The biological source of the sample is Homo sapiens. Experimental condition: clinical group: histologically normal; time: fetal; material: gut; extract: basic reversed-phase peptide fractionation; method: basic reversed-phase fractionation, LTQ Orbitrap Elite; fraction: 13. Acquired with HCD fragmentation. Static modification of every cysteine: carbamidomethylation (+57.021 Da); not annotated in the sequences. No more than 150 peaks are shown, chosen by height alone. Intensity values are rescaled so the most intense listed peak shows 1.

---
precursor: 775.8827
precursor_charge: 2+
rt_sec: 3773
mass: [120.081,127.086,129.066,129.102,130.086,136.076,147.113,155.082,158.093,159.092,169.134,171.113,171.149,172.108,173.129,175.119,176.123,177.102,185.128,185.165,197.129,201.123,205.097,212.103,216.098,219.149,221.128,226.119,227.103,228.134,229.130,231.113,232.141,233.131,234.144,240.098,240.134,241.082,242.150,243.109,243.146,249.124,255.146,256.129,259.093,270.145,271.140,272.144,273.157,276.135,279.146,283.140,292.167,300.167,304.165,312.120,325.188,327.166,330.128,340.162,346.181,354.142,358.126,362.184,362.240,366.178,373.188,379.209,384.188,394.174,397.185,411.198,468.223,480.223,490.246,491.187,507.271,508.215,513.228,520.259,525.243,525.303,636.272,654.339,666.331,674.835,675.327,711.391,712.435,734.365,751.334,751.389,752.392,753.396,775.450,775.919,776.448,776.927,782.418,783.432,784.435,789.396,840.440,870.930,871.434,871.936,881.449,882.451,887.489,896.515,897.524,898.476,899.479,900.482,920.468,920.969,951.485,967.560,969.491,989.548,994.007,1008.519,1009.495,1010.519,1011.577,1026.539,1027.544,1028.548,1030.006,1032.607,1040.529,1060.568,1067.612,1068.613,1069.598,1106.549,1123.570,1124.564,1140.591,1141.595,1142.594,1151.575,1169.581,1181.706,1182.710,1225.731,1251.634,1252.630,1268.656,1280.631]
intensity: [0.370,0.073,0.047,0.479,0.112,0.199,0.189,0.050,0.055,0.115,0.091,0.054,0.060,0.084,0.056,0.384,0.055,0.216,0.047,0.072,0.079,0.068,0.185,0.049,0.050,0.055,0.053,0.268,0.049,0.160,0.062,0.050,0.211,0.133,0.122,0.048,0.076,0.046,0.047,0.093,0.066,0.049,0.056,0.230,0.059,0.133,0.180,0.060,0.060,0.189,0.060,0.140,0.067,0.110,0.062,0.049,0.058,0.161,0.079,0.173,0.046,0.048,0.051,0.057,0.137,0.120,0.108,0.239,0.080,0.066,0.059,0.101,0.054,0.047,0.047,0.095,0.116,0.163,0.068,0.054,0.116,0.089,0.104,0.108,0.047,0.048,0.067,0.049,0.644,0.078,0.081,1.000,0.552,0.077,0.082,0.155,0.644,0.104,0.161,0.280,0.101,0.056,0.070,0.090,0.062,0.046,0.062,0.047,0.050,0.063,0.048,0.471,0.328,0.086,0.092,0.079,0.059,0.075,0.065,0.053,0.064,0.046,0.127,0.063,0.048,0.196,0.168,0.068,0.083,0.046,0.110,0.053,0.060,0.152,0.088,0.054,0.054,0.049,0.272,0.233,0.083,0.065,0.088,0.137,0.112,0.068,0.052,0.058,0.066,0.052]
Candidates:
  AGGPQNQFPFQFGR [very strong]
PTMs: none; Share of listed intensity explained: 27%; From protein: AT-rich interactive domain-containing protein 1A (ARID1A, O14497); Location: 1448-1461; Organism: Homo sapiens; Residues whose order the peaks leave open: A1-G2, G3-P4, Q7-F8
Peak annotations: y1 175.12, y2 232.14, y3 379.21, y4 507.27, y5 654.34, y6 751.39, b2 129.07, b4 283.14, b5 411.20, b6 525.24, y3-NH3 362.18, y4-NH3 490.25, y6-NH3 734.37, y8-NH3 1009.50, b5-NH3 394.17, b6-NH3 508.22, b7-NH3 636.27, a3 158.09, a4 255.15, internal GGP 212.10, internal PQN 340.16, internal QFP 373.19, internal GPQN 397.19, internal PQNQ 468.22, internal FQFG 480.22, internal QFPF 520.26, F immonium 120.08, y1 isotope 176.12, y6 isotope 752.39, y6 2nd isotope 753.40